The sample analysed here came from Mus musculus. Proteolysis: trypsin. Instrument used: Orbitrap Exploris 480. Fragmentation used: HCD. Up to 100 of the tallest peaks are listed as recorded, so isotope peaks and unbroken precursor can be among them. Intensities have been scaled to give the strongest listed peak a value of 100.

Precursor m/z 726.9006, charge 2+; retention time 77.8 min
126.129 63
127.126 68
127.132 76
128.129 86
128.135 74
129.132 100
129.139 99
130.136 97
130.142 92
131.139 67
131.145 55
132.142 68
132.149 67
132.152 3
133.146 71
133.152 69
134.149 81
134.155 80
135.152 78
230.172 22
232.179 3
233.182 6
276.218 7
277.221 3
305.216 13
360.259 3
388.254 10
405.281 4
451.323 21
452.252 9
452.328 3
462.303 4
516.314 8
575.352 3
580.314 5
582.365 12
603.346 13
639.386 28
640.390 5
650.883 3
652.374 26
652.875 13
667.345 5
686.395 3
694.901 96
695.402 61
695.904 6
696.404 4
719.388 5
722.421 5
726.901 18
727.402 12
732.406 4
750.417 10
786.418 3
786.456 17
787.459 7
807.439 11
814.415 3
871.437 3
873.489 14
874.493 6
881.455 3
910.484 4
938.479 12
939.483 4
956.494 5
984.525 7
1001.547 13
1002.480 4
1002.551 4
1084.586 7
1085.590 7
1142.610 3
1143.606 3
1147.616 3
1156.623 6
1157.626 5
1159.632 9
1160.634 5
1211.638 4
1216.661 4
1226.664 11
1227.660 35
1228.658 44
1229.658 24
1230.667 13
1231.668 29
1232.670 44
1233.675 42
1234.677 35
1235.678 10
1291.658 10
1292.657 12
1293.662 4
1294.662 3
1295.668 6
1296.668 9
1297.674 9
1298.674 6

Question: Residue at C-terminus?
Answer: That is lysine (K).

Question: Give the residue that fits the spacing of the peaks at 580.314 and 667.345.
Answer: gap=87.031; residue=serine (S); residue mass=87.032

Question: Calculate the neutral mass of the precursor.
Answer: By the relation M = (m/z − 1.00728) × 2, M is 1451.787 Da.

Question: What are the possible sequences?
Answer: (tmtpro)-M(ox)QSFGMK(tmtpro)
Confidence in the match: confident, 99%

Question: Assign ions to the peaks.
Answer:
129.132  tag reporter
129.139  tag reporter
130.136  tag reporter
694.901  precursor-64^2
130.142  tag reporter
128.129  tag reporter
134.149  tag reporter
134.155  tag reporter
135.152  tag reporter
127.132  tag reporter
128.135  tag reporter
133.146  tag reporter
133.152  tag reporter
132.142  tag reporter
127.126  tag reporter
132.149  tag reporter
131.139  tag reporter
126.129  tag reporter
695.402  precursor-64^2 M+1
131.145  tag reporter
639.386  y3
451.323  y1
726.901  precursor^2
786.456  y4
873.489  y5
305.216  tag ion
603.346  b3-64
1001.547  y6
582.365  y2
938.479  b6-64
727.402  precursor^2 M+1
807.439  b5-64
750.417  b4-64
452.252  b1
516.314  b2-64
787.459  y4 M+1
984.525  y6-17
874.493  y5 M+1
695.904  precursor-64^2 M+2
667.345  b3
580.314  b2
640.390  y3 M+1
1002.551  y6 M+1
696.404  precursor-64^2 M+3
1002.480  b6
939.483  b6-64 M+1
132.152  tag reporter
871.437  b5
452.328  y1 M+1
814.415  b4
786.418  a4

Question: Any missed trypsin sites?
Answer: Zero.

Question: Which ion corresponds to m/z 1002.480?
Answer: m/z 1002.480 = b6; the first 6 residues (MQSFGM), charge 1+.

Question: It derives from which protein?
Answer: D-3-phosphoglycerate dehydrogenase (Phgdh, Q61753), residues 164 to 170 (shared; other genes: 1).